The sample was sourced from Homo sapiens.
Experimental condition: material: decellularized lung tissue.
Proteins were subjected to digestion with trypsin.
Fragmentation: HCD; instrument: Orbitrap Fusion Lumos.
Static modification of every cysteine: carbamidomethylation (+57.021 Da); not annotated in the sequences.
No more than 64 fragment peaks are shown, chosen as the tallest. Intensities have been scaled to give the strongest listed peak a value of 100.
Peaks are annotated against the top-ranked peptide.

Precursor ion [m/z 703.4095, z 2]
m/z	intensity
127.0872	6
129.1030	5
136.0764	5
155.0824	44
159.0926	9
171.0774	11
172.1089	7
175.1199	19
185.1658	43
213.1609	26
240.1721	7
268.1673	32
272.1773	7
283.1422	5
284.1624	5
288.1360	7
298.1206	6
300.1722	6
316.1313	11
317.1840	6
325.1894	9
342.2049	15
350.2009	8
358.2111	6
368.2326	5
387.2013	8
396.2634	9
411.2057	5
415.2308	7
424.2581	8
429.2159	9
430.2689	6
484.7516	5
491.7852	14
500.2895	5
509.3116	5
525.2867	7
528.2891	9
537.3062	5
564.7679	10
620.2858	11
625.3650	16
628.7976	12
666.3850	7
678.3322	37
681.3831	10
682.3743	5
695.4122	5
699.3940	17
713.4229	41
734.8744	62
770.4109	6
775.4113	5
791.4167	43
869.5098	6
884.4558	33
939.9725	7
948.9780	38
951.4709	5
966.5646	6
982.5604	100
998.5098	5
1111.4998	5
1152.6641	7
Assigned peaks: y3 +GP[Oxidation]K 317.1840, y4 +L 430.2689, y7 +P[Oxidation]GL 713.4229, y9 +GV 869.5098, y10 +P[Oxidation] 982.5604, y10++ 491.7852, y12 +GL 1152.6641, y13++ +P 625.3650, b5 424.2581, b6 +P[Oxidation] 537.3062, y14-NH3++ 666.3850, a2 129.1030, a5 396.2634, a6 509.3116, PGL internal 268.1673, GLP[Oxidation] internal 284.1624
Suggested sequence: GVPGLP[Oxidation]GVP[Oxidation]GLLGP[Oxidation]K (confidence 75%)
Measured neutral mass: 1404.804 Da